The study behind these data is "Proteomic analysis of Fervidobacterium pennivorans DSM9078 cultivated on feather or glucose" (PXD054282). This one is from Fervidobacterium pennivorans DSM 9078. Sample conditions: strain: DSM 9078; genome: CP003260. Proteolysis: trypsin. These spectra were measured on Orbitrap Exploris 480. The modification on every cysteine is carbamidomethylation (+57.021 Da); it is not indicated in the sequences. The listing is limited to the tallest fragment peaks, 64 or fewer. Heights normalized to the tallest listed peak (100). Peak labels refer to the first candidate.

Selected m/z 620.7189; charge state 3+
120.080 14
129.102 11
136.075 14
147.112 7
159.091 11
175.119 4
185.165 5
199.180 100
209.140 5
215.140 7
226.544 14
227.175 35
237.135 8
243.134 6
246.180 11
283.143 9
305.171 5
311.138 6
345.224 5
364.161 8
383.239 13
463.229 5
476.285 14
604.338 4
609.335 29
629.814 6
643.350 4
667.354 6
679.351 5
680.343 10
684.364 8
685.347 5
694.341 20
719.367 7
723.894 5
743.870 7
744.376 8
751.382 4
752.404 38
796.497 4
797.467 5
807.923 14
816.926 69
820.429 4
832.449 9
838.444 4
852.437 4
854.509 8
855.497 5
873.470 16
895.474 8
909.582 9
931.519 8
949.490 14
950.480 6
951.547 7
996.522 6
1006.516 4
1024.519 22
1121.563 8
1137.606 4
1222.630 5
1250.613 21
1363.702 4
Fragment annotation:
| m/z | ion |
|---|---|
| 175.119 | y1 |
| 345.224 | y3 |
| 476.285 | y9++ |
| 796.497 | b7 |
| 854.509 | y8 |
| 909.582 | b8 |
| 951.547 | y9 |
Sequence: KGIRLEVIPPVVVDGIR, 90%
Mods: none; Mass error: -0.4 ppm; Matched intensity: 7%; Bond coverage: 5 of 16; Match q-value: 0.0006; Protein: Riboflavin biosynthesis protein (Ferpe_0197, H9UA05); Residues: 137-153; Protein's organism: Fervidobacterium pennivorans; Measured neutral mass: 1859.135 Da
Likely interfering peptide: LLEGLDRLPGWPEHVK [z=3] - y1 147.112, b2 227.175, y2 246.180, y3 383.239, y5 609.335, y7 852.437, y8 949.490